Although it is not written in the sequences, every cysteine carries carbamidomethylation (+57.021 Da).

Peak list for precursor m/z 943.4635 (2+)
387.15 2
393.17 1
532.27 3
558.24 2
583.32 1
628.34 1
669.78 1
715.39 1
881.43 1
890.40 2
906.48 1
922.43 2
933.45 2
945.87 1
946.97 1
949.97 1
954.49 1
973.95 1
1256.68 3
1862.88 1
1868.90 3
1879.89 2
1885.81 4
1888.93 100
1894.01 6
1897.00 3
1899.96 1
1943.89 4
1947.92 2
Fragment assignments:
y7	890.40
b6	583.32
Rank 1: IQQAAATAGLAPTELCDR
ID confidence: 60%
Measured neutral mass: 1884.912 Da

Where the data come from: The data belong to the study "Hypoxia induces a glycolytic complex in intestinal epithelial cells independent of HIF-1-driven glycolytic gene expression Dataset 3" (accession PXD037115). Origin (species): Homo sapiens. Recorded for this sample: strain: Caco-2; material: cells. The peptides result from digestion with trypsin. For these measurements the instrument was Q Exactive. Where isotope peaks gave a fragment's charge, it was converted to its singly charged m/z.